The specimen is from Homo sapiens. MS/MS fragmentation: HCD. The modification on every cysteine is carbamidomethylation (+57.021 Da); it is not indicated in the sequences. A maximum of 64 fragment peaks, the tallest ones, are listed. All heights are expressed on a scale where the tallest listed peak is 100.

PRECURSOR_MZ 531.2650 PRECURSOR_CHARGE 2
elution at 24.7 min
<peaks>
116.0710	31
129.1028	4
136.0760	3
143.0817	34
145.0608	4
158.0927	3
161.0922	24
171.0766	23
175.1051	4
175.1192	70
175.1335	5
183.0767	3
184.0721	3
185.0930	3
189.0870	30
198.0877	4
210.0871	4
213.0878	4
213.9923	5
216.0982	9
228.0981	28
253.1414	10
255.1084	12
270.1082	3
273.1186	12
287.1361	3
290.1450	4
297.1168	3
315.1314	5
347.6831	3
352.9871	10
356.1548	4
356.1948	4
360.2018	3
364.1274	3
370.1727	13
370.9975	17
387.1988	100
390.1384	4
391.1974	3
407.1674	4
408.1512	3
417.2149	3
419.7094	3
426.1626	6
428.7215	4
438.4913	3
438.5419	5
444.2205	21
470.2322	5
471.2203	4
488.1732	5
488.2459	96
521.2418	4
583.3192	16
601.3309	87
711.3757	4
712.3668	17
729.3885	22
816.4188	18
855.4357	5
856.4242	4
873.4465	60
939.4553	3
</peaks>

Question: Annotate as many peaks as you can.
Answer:
* 175.1192 = y1 +R
* 290.1450 = y2 +D
* 387.1988 = y3 +P
* 488.2459 = y4 +T
* 601.3309 = y5 +L
* 729.3885 = y6 +Q
* 816.4188 = y7 +S
* 873.4465 = y8 +G
* 189.0870 = b2 +ST
* 158.0927 = y1-17
* 273.1186 = y2-17
* 370.1727 = y3-17
* 470.2322 = y4-18
* 471.2203 = y4-17
* 583.3192 = y5-18
* 711.3757 = y6-18
* 712.3668 = y6-17
* 356.1948 = y6-18(2+)
* 855.4357 = y8-18
* 856.4242 = y8-17
* 171.0766 = b2-18
* 228.0981 = b3-18
* 315.1314 = b4-18
* 161.0922 = a2
* 145.0608 = internal GS
* 185.0930 = internal PD-28
* 198.0877 = internal SQ-18
* 213.0878 = internal PD
* 216.0982 = internal SQ

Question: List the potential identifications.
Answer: STGSQLTPDR (prob. 99%)

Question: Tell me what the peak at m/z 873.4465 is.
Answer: m/z 873.4465 corresponds to y8, i.e. the last 8 residues (GSQLTPDR), charge 1+.

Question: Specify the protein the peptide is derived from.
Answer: Nuclear receptor ROR-gamma (RORC, P51449), residues 219 to 228.